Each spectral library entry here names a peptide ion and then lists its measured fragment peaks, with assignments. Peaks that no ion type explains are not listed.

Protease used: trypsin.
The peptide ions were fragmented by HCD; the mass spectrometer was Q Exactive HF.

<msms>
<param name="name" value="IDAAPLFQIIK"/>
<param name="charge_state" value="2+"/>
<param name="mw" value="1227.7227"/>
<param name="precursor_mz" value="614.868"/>
<mz>120.080 147.112 201.124 229.119 258.108 300.155 429.772 486.268 599.352 648.413 858.543 929.581 1000.631 1115.641</mz>
<y>7.8 8.9 25.1 84.5 11.0 92.0 10.4 11.0 15.1 7.6 100.0 13.1 12.8 23.5</y>
<assignment>"immonium F" "y1" "a2" "b2" "internal DAA" "b3" "y7++" "internal PLFQ" "internal PLFQI" "y5" "y7" "y8" "y9" "y10"</assignment>
</msms>
Estimated probability: 0.99

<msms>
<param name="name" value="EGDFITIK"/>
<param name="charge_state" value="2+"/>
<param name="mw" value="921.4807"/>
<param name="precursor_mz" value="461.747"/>
<mz>102.055 120.081 129.102 130.086 147.113 169.061 187.144 215.139 235.108 260.197 263.103 284.089 343.236 361.244 431.155 474.329 621.397 736.426 793.448</mz>
<y>6.8 100.0 22.1 23.3 52.2 15.0 10.3 11.9 10.6 24.1 3.3 11.2 13.5 78.0 17.0 36.7 16.9 7.5 6.3</y>
<assignment>"a1" "immonium F" "y1-H2O" "y1-NH3" "y1" "b2-H2O" "internal IT-CO" "internal IT" "internal DF-CO" "y2" "internal DF" "b3-H2O" "y3-H2O" "y3" "b4-H2O" "y4" "y5" "y6" "y7"</assignment>
</msms>
Estimated probability: 0.99

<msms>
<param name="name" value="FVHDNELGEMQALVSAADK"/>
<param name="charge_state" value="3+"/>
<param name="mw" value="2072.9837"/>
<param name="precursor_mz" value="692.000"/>
<mz>101.072 102.055 104.053 110.072 120.081 129.103 147.113 159.077 185.129 187.071 260.107 262.139 331.144 333.177 345.140 384.203 404.215 442.747 491.247 521.234 586.751 590.314 613.270 641.777 686.300 703.399 742.318 774.436 855.404 885.468 902.499 912.419 1033.535 1041.462 1172.501</mz>
<y>14.9 14.1 52.9 4.0 11.3 13.6 13.5 4.4 4.2 20.2 35.8 15.1 4.3 17.1 4.8 6.1 17.3 6.0 70.0 15.6 4.9 78.3 9.5 4.0 17.9 68.9 32.1 100.0 24.8 18.9 34.7 21.5 10.4 91.0 19.5</y>
<assignment>"immonium Q" "immonium E" "immonium M" "immonium H" "immonium F" "y1-H2O" "y1" "internal SA" "internal AL" "internal GE" "internal MQ" "y2" "internal MQA" "y3" "internal SAAD" "b3" "y4" "y9-H2O++" "y5" "b9++" "b10++" "y6" "b5" "b11-H2O++" "b12++" "y7" "b6" "y8" "b7" "y9-NH3" "y9" "b8" "y10" "b9" "b10"</assignment>
</msms>
Estimated probability: 0.99